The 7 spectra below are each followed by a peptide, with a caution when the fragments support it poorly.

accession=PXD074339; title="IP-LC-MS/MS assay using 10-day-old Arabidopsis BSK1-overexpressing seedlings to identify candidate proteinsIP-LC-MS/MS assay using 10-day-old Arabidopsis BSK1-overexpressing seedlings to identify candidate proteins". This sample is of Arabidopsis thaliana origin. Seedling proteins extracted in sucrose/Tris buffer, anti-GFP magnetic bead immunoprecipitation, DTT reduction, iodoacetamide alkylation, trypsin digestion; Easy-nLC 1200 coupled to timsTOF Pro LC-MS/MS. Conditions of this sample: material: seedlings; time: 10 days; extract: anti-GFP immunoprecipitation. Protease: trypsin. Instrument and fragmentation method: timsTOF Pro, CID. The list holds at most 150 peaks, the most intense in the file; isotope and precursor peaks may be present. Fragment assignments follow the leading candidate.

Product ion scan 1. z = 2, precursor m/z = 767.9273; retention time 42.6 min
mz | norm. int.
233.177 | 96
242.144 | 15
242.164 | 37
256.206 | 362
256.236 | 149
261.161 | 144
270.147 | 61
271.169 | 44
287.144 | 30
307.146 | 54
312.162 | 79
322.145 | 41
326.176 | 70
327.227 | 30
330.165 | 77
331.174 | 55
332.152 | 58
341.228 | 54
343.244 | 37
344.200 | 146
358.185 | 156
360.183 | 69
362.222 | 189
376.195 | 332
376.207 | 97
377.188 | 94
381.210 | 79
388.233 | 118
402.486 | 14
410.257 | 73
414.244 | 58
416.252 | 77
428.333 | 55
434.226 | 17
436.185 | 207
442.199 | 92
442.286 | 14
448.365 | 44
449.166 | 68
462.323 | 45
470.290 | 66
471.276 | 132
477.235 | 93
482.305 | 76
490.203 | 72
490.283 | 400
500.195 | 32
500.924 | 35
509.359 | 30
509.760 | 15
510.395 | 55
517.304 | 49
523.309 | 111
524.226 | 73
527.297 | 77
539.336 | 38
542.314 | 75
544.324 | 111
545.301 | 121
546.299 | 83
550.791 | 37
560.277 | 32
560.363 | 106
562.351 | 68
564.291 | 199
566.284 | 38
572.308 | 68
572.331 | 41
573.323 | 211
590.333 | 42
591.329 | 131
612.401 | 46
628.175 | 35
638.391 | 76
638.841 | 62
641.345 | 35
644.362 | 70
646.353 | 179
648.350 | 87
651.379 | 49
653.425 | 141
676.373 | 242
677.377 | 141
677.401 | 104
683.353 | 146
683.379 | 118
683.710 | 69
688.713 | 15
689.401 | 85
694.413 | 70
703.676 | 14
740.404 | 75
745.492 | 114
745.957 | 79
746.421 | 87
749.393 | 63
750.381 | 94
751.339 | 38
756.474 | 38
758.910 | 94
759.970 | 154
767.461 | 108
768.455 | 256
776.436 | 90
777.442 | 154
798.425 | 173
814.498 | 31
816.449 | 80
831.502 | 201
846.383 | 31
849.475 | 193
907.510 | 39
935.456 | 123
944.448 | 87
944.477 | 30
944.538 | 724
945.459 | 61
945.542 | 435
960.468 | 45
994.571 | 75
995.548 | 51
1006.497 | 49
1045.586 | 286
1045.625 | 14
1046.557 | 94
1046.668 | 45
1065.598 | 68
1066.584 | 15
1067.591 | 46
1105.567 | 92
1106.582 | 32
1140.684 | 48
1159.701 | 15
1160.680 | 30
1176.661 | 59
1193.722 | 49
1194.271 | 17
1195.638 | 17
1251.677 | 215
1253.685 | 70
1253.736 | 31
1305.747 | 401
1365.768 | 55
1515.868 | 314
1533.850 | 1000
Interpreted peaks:
y_2: 307.146
b_3-H2O: 358.185
b_3: 376.195
y_3: 436.185
b_4-H2O: 471.276
y_4: 564.291
b_5-H2O: 572.308
b_5: 590.333
y_11-H2O^2: 644.362
b_7-H2O: 740.404
parent-NH3^2: 758.910
y_6: 776.436
y_6 isotope: 777.442
y_8: 944.538
y_8 isotope: 945.542
y_9: 1045.586
y_11: 1305.747
parent: 1533.850
Potential peptides:
* EVFLTPAVLKEC[+57.0215]K selected as M+1, probability 99%
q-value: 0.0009
Precursor neutral mass: 1533.840 Da (M+1 peak)

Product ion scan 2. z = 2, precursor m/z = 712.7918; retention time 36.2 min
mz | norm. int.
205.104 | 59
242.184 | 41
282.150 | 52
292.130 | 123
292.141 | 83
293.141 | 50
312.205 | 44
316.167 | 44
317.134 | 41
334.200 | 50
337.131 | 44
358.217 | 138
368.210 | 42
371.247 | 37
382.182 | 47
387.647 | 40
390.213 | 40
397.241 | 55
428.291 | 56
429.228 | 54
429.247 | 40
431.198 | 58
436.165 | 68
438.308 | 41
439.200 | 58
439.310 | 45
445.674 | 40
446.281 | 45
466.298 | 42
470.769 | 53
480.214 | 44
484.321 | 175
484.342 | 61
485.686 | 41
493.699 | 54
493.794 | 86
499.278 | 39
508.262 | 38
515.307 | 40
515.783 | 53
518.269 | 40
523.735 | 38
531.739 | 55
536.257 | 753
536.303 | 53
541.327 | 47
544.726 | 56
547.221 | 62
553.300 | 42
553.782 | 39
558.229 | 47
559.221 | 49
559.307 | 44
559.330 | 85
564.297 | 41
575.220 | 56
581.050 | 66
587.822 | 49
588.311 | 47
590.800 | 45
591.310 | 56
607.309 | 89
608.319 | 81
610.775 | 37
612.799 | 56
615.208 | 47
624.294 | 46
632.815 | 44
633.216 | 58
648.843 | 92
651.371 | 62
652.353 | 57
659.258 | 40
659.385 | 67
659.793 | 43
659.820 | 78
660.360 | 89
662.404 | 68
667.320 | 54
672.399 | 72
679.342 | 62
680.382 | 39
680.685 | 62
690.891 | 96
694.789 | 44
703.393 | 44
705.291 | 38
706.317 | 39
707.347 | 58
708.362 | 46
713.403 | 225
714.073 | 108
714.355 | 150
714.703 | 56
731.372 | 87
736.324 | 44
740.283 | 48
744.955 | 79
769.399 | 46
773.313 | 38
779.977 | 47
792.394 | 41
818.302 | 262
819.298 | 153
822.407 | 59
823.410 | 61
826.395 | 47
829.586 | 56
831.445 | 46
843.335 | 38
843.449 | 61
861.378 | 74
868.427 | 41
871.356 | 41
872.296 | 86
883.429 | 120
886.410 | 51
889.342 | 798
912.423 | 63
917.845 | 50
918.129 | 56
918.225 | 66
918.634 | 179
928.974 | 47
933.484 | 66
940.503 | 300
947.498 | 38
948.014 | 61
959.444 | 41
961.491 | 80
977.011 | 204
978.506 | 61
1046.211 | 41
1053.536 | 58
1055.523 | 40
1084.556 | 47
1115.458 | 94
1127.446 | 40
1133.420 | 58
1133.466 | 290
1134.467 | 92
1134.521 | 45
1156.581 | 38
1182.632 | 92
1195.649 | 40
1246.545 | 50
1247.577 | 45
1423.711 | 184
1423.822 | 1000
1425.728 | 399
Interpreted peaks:
y_2: 292.130
internal APF: 316.167
internal PFI: 358.217
b_8-H2O^2: 436.165
y_3: 439.200
b_9^2: 493.699
y_4: 536.257
b_10-H2O^2: 558.229
y_5: 607.309
b_5-H2O: 615.208
b_5: 633.216
y_7: 792.394
b_7: 818.302
b_8-NH3: 872.296
b_8: 889.342
b_10-H2O: 1115.458
b_10: 1133.466
b_10 isotope: 1134.467
b_11: 1246.545
Potential peptides:
* C[+57.0215]HDGYANAPFIC[+57.0215], probability 99%
Precursor mass error: +2.9 ppm
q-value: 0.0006
Precursor neutral mass: 1423.569 Da
Peptide ends: one end was not made by the enzyme

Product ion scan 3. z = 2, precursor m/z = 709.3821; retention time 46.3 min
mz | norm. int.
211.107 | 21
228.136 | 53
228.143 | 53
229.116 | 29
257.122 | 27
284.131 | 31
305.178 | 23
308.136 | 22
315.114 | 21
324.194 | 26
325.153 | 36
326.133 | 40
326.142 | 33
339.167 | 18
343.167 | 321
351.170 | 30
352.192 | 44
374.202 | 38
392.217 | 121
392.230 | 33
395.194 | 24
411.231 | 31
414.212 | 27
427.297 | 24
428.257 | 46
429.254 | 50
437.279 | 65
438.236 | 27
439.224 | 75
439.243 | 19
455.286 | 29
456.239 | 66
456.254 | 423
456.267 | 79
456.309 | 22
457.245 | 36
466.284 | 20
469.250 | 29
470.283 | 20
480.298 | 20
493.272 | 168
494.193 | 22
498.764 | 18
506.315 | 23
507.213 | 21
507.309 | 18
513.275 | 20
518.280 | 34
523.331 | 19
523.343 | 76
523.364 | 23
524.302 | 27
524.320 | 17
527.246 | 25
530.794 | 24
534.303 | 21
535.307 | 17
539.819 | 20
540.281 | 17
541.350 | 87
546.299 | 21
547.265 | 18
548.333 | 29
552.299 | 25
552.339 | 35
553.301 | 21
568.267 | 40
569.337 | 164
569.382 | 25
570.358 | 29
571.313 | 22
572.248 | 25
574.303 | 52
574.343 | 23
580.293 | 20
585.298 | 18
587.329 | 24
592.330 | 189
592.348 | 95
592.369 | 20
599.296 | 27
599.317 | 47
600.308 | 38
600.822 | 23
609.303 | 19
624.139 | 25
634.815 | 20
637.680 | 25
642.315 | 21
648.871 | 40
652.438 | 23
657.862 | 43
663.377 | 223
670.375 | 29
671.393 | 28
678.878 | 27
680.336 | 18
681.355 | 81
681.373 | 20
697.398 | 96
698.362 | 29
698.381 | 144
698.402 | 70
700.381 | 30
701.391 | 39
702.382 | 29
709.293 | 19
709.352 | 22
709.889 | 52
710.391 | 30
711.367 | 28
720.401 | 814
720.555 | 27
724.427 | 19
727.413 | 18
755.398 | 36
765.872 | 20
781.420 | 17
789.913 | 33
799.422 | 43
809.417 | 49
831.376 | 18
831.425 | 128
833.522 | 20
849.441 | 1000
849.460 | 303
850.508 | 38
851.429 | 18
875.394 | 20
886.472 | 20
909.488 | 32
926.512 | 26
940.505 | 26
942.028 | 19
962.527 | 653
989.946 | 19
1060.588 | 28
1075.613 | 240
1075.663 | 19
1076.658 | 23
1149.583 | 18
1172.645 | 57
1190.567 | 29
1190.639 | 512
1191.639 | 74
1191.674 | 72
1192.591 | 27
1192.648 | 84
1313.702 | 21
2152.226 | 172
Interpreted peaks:
b_2-NH3: 211.107
b_2: 228.136
b_3-H2O: 325.153
b_3-NH3: 326.133
b_3: 343.167
internal LLTV: 427.297
b_4-H2O: 438.236
b_4-NH3: 439.224
b_4: 456.239
b_5-NH3: 552.299
b_5: 569.337
b_6: 700.381
y_8-H2O: 831.425
y_8: 849.441
y_9: 962.527
y_10: 1075.613
y_11-H2O: 1172.645
y_11: 1190.639
y_11 isotope: 1191.639
y_11 2nd isotope: 1192.648
Potential peptides:
* LNDLLMLLTVASD, probability 55%
Precursor neutral mass: 1416.750 Da

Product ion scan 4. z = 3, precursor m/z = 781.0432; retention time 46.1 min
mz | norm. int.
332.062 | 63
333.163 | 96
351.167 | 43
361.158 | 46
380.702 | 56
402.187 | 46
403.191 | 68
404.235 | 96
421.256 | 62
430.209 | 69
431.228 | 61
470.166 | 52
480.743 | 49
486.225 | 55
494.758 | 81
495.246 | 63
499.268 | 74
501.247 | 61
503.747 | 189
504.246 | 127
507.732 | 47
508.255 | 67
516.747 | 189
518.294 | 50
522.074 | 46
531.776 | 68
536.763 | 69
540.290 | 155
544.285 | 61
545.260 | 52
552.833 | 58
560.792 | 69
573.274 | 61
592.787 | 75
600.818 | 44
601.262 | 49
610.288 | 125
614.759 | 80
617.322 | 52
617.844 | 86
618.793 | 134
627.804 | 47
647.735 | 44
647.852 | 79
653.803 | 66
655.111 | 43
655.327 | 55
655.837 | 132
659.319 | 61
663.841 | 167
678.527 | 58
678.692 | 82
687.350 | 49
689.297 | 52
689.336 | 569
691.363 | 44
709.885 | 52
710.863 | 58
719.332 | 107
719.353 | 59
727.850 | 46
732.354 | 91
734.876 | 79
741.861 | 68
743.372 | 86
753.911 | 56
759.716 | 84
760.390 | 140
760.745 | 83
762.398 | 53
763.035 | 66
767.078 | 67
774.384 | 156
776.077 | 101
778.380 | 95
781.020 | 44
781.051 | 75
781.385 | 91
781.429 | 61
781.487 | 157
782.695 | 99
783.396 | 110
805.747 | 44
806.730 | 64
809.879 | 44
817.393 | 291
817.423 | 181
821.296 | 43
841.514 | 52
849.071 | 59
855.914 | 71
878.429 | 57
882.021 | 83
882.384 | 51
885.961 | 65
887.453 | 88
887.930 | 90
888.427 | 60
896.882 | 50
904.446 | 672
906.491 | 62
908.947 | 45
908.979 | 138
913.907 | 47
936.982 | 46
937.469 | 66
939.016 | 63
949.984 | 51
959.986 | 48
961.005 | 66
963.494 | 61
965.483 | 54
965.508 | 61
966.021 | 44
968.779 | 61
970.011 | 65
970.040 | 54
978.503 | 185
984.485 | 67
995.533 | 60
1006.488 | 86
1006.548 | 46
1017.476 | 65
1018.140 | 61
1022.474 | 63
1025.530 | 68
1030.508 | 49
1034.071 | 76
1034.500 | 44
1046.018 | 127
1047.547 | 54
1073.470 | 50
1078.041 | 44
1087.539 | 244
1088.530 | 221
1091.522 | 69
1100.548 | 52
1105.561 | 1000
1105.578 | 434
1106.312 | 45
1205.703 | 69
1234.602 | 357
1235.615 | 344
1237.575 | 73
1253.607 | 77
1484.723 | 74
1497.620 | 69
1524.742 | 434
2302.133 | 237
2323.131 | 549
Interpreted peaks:
y_3: 404.235
b_7^2: 430.209
y_4-NH3: 501.247
b_8^2: 503.747
b_8^2 isotope: 504.246
internal NFVF: 508.255
y_10^2: 516.747
y_11^2: 545.260
internal PDNFV: 573.274
y_12-NH3^2: 610.288
y_12^2: 618.793
b_11^2: 655.327
y_13-H2O^2: 659.319
y_6: 689.336
b_12^2: 719.353
y_14^2: 741.861
y_7: 760.390
parent^3: 781.051
parent^3 isotope: 781.385
y_8: 817.393
y_9: 904.446
b_8: 1006.488
b_9-H2O: 1087.539
b_9: 1105.561
b_10-H2O: 1234.602
b_10-H2O isotope: 1235.615
b_13: 1524.742
Potential peptides:
* QTFRPDNFVFGQSGAGNNWAK, probability 90%
Precursor mass error: +1.8 ppm
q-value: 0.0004
Precursor neutral mass: 2340.108 Da
Peptide ends: one end was not made by the enzyme

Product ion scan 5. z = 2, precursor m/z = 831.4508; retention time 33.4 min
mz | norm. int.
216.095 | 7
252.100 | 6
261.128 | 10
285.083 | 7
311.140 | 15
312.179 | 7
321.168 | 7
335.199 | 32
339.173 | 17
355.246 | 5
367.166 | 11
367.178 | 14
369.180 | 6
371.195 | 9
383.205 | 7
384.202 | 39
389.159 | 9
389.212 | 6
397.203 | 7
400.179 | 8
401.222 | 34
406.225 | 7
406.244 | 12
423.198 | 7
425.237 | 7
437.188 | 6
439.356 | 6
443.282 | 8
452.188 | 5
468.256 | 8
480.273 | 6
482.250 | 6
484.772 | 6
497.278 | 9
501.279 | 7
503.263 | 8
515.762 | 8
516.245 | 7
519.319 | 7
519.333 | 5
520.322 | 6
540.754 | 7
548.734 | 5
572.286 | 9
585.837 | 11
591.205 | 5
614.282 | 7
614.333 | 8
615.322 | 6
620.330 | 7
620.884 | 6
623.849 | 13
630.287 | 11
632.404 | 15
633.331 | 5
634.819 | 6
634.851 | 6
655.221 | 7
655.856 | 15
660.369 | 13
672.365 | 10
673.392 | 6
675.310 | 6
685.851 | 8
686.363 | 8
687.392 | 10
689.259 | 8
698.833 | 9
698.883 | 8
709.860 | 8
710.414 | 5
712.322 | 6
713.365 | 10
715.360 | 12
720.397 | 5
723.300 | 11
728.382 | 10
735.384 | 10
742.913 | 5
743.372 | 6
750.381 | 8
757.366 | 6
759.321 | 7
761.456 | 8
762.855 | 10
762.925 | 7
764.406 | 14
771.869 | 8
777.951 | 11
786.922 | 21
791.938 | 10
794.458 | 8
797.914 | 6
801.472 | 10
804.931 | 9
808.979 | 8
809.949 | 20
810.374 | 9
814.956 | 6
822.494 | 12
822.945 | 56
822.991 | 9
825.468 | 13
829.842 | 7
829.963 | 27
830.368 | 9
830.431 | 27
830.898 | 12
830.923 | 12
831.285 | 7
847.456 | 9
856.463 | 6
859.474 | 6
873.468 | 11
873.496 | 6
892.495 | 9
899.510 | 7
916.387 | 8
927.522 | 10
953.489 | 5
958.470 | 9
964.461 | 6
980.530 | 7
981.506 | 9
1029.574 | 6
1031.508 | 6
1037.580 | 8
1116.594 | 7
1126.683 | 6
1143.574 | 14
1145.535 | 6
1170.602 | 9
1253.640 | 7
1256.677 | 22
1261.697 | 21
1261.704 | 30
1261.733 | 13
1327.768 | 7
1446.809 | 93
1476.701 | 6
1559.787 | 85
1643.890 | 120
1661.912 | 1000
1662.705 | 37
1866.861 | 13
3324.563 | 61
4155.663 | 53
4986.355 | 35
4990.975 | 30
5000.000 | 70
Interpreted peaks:
y_3: 335.199
b_3-H2O: 383.205
y_4-NH3: 389.212
b_3: 401.222
b_8^2: 515.762
y_5: 519.319
b_10-NH3^2: 620.330
y_6: 632.404
b_11-NH3^2: 655.856
b_12-H2O^2: 698.883
y_7: 761.456
parent-NH3^2: 822.945
b_9: 1143.574
b_10: 1256.677
y_11: 1261.697
y_12: 1446.809
parent: 1661.912
Potential peptides:
* TNK[+57.0215]PQFQEIIASTK, probability 40%
Precursor neutral mass: 1660.887 Da

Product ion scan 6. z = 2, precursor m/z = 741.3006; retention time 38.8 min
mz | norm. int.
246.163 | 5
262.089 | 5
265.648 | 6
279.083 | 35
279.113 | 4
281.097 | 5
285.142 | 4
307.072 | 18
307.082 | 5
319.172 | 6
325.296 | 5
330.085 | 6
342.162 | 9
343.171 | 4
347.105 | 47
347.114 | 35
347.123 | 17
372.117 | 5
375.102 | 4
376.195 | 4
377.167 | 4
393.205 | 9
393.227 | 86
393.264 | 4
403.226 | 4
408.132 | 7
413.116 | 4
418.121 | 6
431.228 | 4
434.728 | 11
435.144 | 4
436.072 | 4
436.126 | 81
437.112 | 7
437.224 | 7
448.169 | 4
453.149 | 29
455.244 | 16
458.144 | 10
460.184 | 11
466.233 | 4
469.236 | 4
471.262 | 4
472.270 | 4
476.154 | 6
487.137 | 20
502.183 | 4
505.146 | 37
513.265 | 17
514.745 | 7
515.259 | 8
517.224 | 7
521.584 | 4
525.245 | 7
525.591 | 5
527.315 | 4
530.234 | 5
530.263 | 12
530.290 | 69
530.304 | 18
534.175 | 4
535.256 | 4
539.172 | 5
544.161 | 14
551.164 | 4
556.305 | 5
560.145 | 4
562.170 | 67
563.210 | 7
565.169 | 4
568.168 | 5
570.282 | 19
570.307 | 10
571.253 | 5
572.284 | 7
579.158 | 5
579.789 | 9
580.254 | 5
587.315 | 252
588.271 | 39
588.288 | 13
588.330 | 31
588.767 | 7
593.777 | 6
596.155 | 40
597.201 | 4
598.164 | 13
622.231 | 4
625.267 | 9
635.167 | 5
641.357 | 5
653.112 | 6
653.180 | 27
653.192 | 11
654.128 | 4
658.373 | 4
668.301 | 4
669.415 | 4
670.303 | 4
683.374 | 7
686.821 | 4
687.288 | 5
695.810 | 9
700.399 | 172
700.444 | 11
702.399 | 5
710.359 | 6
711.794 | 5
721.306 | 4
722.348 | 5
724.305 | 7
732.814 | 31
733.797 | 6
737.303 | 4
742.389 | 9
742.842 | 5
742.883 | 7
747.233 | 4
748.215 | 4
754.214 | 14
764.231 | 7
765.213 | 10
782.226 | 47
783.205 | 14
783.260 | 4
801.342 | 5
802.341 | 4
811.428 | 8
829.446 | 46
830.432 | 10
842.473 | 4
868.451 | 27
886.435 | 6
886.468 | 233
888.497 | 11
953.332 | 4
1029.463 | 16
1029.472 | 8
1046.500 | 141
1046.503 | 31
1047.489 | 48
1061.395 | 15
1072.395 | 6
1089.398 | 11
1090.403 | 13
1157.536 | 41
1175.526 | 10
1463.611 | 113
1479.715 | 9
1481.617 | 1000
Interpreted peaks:
y_2: 246.163
a_2: 279.083
b_2: 307.072
internal GHF: 342.162
internal EC[+57.0215]G: 347.105
y_3: 393.227
a_3: 408.132
b_3-H2O: 418.121
y_8-H2O^2: 434.728
b_3: 436.126
internal ELGH: 437.224
internal YEC[+57.0215]: 453.149
internal LGHF: 455.244
internal EC[+57.0215]GE: 476.154
y_4-NH3: 513.265
y_9-H2O^2: 514.745
y_4: 530.290
y_5-NH3: 570.282
y_5: 587.315
y_10^2: 588.271
b_4: 596.155
b_5-H2O: 635.167
b_5: 653.180
y_6-NH3: 683.374
y_6: 700.399
b_6: 782.226
y_7-H2O: 811.428
y_7: 829.446
y_8-H2O: 868.451
y_8: 886.468
y_9-NH3: 1029.463
y_9: 1046.500
a_9: 1061.395
b_9: 1089.398
b_9 isotope: 1090.403
y_10-H2O: 1157.536
y_10: 1175.526
parent: 1481.617
Potential peptides:
* C[+39.9949]YEC[+57.0215]GELGHFAR, probability 75%
Precursor neutral mass: 1480.587 Da

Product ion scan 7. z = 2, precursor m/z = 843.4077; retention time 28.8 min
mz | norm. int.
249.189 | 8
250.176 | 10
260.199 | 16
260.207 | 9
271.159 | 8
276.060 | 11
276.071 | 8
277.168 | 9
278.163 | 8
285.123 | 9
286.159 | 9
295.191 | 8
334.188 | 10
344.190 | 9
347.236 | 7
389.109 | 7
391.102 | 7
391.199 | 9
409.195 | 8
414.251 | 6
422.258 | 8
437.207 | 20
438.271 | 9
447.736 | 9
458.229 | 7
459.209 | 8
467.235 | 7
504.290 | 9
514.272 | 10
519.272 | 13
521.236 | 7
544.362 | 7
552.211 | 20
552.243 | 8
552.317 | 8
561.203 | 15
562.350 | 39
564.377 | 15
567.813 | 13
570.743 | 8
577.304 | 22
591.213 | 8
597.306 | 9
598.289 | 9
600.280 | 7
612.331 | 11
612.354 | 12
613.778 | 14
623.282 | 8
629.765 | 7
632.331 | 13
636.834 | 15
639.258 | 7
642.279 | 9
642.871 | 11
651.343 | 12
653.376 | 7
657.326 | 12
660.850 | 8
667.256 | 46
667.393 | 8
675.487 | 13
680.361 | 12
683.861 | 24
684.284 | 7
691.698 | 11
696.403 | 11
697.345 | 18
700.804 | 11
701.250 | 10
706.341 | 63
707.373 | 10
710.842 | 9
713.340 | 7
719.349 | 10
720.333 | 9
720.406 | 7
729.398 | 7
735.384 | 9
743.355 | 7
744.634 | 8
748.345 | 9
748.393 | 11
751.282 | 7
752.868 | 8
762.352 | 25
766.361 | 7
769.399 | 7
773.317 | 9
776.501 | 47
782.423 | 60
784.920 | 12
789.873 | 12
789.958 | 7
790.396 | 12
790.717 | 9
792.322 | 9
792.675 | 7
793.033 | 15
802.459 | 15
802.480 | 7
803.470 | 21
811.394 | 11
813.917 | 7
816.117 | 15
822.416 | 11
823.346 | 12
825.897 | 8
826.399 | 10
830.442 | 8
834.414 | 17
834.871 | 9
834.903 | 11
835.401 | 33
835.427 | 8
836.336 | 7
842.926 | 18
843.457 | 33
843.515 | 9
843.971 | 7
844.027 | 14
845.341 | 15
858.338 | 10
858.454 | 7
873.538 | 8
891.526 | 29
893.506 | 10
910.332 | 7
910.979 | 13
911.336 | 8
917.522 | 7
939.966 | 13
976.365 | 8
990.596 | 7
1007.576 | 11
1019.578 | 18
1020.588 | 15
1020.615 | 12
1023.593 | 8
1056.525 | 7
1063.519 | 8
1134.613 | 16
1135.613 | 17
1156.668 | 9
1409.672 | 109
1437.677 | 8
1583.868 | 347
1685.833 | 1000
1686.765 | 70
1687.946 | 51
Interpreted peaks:
y_2: 260.199
a_3: 409.195
b_4: 552.211
y_5: 562.350
y_10^2: 567.813
b_5: 667.256
y_13-H2O^2: 752.868
y_7: 776.501
parent-H2O^2: 834.414
parent-NH3^2: 834.903
y_8: 891.526
b_7: 910.332
b_7 isotope: 911.336
y_9: 1019.578
y_9 isotope: 1020.588
y_10: 1134.613
y_10 isotope: 1135.613
y_12: 1409.672
parent: 1685.833
Potential peptides:
* YIC[+57.0215]DN[+0.9840]QDTISSKLK, probability 90%
Precursor mass error: +1.8 ppm
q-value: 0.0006
Precursor neutral mass: 1684.801 Da